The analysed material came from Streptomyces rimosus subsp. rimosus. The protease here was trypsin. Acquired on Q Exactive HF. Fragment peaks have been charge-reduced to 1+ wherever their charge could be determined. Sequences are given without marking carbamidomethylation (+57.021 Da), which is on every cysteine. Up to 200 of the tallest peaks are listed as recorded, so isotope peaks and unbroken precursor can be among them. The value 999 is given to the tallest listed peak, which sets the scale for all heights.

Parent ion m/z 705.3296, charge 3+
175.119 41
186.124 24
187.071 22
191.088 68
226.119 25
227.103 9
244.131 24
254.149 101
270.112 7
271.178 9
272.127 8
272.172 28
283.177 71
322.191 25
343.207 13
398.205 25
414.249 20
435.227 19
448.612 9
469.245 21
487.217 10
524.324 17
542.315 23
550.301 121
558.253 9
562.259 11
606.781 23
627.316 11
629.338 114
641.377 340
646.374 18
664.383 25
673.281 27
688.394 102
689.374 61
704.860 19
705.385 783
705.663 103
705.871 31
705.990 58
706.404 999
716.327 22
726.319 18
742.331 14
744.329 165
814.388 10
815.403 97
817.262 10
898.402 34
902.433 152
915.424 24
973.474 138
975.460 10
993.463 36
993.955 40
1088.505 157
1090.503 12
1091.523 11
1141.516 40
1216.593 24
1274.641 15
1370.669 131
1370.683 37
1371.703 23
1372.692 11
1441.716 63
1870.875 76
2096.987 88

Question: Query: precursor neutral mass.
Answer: 2112.967 Da, which is the difference m/z − 1.00728 multiplied by 3.

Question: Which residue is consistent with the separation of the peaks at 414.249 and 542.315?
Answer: Subtraction gives 128.066, which matches the residue mass of glutamine (Q) (128.059).

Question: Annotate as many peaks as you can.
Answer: 175.12 [y1 +R], 272.17 [y2 +P], 343.21 [y3 +A], 414.25 [y4 +A], 542.32 [y5 +Q], 629.34 [y6 +S], 815.40 [y8 +AD], 902.43 [y9 +S], 973.47 [y10 +A], 1088.51 [y11 +D], 1216.59 [y12 +K], 1370.67 [y14 +PG], 1441.72 [y15 +A], 814.39 [y17++ +GE], 1870.88 [y20 +GGE], 993.46 [y21++ +D], 244.13 [b2 +KD], 487.22 [b5 +GGE], 673.28 [b7 +GE], 744.33 [b8 +A], 898.40 [b10 +PG], 1141.52 [b12 +KD], 606.78 [b13++ +A], 226.12 [b2-H2O], 227.10 [b2-NH3], 726.32 [b8-H2O], 562.26 [b12-H2O++], 716.33 [a8], 186.12 [int GK], 187.07 [int GE], 283.18 [int PGK], 398.21 [int PGKD], 469.25 [int PGKDA]

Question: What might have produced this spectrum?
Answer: KDGGEGEAPGKDASADSQAAPR (0.99)

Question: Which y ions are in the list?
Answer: y1, y2, y3, y4, y5, y6, y8, y9, y10, y11, y12, y14, y15, y17, y20 and y21.

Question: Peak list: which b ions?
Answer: b2, b5, b7, b8, b10, b12 and b13.